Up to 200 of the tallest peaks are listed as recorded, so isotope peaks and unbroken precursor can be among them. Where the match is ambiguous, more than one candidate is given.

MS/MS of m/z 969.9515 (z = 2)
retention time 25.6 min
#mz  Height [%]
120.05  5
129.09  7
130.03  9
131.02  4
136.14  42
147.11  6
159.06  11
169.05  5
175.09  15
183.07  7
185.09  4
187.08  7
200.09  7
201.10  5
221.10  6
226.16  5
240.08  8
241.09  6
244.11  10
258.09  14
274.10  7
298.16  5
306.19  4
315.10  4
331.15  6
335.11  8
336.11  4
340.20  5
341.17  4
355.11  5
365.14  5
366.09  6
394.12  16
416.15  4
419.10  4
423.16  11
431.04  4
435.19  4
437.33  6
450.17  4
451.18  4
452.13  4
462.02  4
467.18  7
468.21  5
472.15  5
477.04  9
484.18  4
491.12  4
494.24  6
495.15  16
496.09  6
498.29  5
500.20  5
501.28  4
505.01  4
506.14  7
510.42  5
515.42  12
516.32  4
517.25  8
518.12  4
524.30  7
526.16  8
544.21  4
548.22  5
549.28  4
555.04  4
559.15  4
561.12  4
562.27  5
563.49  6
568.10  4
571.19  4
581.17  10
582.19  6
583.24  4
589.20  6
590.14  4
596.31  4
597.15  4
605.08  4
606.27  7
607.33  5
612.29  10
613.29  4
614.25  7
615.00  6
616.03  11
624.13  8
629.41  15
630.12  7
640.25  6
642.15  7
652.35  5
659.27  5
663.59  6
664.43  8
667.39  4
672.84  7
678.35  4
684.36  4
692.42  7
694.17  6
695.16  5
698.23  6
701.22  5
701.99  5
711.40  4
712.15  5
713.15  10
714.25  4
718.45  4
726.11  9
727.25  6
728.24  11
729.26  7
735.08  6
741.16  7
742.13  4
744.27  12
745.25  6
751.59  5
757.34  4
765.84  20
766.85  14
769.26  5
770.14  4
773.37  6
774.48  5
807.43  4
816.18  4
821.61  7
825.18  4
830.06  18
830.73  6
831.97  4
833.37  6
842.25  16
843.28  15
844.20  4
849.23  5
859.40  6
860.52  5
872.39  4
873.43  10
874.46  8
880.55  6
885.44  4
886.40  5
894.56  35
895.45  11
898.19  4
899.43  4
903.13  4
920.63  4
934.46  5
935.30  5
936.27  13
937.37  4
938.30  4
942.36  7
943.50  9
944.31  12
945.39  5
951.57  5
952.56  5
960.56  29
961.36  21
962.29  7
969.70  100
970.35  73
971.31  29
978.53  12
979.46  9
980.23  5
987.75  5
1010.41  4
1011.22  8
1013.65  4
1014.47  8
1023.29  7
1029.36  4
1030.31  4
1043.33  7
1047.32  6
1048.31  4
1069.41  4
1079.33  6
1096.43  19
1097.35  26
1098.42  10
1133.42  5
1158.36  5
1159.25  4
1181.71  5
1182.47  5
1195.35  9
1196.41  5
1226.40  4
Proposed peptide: C[Pyro-carbamidomethyl]LHTFAEHTDQVWGVR (confidence 70%)
Fragment annotation:
- y1+, 175.09
- y2+, 274.10
- y3+, 331.15
- y4+, 517.25
- y6+, 744.27
- y7+, 859.40
- y8+, 960.56
- y9+, 1097.35
- y10+, 1226.40
- b3+, 394.12
- b4+, 495.15
- b5+, 642.15
- b6+, 713.15
- b7+, 842.25
- b10+, 1195.35
- b5-H2O+, 624.13
- a3+, 366.09
- a4+, 467.18
- imm(F), 120.05
- imm(W), 159.06
- b4+ M+1, 496.09
- b6+ M+1, 714.25
- y6+ M+1, 745.25
- y9+ M+1, 1098.42
- b10+ M+1, 1196.41

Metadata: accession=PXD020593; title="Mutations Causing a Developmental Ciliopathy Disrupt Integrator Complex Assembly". The study's record names Drosophila melanogaster and Homo sapiens. Conditions of this sample: strain: S2. The digestion used trypsin. Run on Orbitrap Fusion. Fragment masses are of low resolution, good to about 0.5 m/z.